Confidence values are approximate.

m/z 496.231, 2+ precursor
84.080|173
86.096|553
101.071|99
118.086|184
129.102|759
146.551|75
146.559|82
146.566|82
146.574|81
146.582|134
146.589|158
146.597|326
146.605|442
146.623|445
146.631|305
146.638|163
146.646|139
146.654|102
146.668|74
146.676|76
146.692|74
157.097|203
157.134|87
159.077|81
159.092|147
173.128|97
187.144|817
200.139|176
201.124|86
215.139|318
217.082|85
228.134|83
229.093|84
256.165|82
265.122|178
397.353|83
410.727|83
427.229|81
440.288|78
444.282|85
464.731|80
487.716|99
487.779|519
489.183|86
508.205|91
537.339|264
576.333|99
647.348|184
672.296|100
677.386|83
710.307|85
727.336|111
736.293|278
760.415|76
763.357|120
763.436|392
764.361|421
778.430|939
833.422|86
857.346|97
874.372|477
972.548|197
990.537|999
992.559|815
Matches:
1) GVVNNNEM(ox)V | almost certain
Calculated monoisotopic mass: 990.4440 Da
Explained intensity: 20%
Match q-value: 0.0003
Species: Homo sapiens
Measured neutral mass: 990.447 Da
Order taken from the database: G1-V2, N6-E7
What each peak is: y1 at 118.086 | a2 at 129.102 | b2 at 157.097 | y2-64 at 201.124 | b3 at 256.165 | y2 at 265.122 | parent-17^2+ at 487.716 | y4 at 508.205 | y6-64 at 672.296 | b7-17 at 710.307 | b7 at 727.336 | y6 at 736.293 | b8-17 at 857.346 | b8 at 874.372

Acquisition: Biological source: Homo sapiens. The peptides were not produced by a protease digestion step. Note that the instrument was Orbitrap Fusion.